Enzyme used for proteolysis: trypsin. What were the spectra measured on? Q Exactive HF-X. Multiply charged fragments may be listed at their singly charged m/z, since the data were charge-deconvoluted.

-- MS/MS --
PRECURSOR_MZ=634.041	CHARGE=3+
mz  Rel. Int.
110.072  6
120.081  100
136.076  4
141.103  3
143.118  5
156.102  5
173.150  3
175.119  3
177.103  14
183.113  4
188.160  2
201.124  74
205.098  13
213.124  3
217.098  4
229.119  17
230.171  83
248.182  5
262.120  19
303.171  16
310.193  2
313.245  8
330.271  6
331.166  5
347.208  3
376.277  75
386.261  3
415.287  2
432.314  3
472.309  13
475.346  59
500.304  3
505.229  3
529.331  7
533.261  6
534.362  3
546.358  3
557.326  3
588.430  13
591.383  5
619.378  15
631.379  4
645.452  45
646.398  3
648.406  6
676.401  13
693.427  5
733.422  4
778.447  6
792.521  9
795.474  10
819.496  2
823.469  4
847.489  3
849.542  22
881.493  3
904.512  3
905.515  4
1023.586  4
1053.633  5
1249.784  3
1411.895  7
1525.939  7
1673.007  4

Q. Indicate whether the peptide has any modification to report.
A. The answer is yes: a TMT 6/10/11-plex tag on K5 and a TMT 6/10/11-plex tag on K13.

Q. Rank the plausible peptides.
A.
* DIFNK[TMT6plex]GFGFGLVK[TMT6plex] (confident, 99%)

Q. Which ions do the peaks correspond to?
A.
F immonium: 120.08
int. GF-CO: 177.10
a2+: 201.12
int. GF: 205.10
b2+: 229.12
cleaved tag: 230.17
int. FN: 262.12
y1+: 376.28
int. K[TMT6plex]G: 415.29
int. NK[TMT6plex]: 472.31
y2+: 475.35
int. NK[TMT6plex]G: 529.33
y3+: 588.43
int. FNK[TMT6plex]: 619.38
y4+: 645.45
int. FNK[TMT6plex]G: 676.40
y5+: 792.52
a5+: 819.50
b5+: 847.49
y6+: 849.54
b6+: 904.51
y8+: 1053.63

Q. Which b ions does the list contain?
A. b2, b5 and b6.